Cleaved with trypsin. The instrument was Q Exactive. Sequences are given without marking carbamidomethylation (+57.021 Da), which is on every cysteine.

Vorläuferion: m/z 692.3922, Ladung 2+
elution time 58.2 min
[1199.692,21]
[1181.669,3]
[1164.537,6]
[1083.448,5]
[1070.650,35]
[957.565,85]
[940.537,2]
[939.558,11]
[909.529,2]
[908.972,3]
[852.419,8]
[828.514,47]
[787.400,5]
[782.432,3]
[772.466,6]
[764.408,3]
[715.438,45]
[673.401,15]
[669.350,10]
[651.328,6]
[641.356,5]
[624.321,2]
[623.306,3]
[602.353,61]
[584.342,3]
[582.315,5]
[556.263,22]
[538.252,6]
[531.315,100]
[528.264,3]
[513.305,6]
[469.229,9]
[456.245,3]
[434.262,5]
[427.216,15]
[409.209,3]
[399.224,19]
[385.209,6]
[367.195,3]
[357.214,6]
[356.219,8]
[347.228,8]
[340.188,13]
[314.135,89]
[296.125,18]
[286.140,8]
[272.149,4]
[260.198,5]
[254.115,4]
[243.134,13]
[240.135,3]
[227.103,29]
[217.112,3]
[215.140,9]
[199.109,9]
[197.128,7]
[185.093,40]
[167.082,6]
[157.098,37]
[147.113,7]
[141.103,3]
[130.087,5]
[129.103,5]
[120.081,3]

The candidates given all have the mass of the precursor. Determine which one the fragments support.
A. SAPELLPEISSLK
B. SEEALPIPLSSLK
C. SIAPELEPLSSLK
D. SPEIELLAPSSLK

Answer: D

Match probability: 99%
Ion assignments: 147.11 is y(1)+, 260.20 is y(2)+, 347.23 is y(3)+, 434.26 is y(4)+, 531.32 is y(5)+, 602.35 is y(6)+, 715.44 is y(7)+, 828.51 is y(8)+, 957.57 is y(9)+, 1070.65 is y(10)+, 1199.69 is y(11)+, 185.09 is b(2)+, 314.14 is b(3)+, 427.22 is b(4)+, 556.26 is b(5)+, 669.35 is b(6)+, 782.43 is b(7)+, 129.10 is y(1)-H2O+, 130.09 is y(1)-NH3+, 513.31 is y(5)-H2O+, 584.34 is y(6)-H2O+, 939.56 is y(9)-H2O+, 940.54 is y(9)-NH3+, 167.08 is b(2)-H2O+, 296.13 is b(3)-H2O+, 409.21 is b(4)-H2O+, 538.25 is b(5)-H2O+, 157.10 is a(2)+, 286.14 is a(3)+, 399.22 is a(4)+, 528.26 is a(5)+, 641.36 is a(6)+, 199.11 is PE-CO internal, 215.14 is EI-CO internal, 227.10 is PE internal, 243.13 is EI internal, 340.19 is PEI internal, 356.22 is IEL internal, 385.21 is PSSL internal, 469.23 is PEIE internal, 582.32 is PEIEL internal